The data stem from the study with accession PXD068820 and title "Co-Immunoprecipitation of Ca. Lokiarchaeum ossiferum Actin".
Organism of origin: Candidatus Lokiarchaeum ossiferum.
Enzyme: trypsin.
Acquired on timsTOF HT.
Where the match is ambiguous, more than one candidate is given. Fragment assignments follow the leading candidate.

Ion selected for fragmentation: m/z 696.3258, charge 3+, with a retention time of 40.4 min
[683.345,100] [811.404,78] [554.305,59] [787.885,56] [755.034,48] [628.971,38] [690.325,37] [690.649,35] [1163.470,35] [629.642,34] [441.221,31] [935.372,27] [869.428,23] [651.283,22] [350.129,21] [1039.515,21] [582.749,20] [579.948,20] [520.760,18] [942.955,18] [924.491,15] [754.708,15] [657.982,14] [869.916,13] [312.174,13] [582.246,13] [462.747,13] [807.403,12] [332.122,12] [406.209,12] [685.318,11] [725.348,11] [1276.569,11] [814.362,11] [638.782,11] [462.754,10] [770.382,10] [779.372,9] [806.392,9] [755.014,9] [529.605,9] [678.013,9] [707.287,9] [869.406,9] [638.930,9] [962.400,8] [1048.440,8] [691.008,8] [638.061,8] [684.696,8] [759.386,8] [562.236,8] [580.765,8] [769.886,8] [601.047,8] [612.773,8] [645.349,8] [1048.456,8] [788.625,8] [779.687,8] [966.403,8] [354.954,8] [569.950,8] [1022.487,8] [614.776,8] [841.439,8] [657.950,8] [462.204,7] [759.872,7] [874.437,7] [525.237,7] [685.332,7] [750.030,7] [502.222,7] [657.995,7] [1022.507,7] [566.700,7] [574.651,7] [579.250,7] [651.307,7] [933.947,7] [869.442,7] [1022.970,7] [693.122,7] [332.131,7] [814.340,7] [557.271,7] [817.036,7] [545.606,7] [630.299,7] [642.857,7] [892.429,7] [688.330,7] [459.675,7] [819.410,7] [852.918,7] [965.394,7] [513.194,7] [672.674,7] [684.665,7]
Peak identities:
312.174  y2
441.221  y3
554.305  y4
683.345  y5
811.404  y6
406.209  y6(2+)
924.491  y7
462.747  y7(2+)
1039.515  y8
759.386  y12(2+)
787.885  y13(2+)
869.428  y14(2+)
579.948  y14(3+)
942.955  y15(2+)
628.971  y15(3+)
657.982  y16(3+)
350.129  b3
513.194  b4
707.287  b6
935.372  b8
1048.456  b9
1163.470  b10
582.246  b10(2+)
1276.569  b11
638.782  b11(2+)
1022.487  y8-NH3
779.372  y13-NH3(2+)
933.947  y15-H2O(2+)
332.122  b3-H2O
459.675  b8-NH3(2+)
690.325  p-H2O(3+)
690.649  p-NH3(3+)
Best candidate: DSFYGHNNIDLQEIEHR
Confidence: 99%
Chemical formula: C90H131N27O31; Share of listed intensity explained: 54%; Bonds covered: 14 of 16; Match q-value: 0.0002; Protein's organism: Candidatus Lokiarchaeum; Neutral mass: 2085.956 Da; Order taken from the database: H16-R17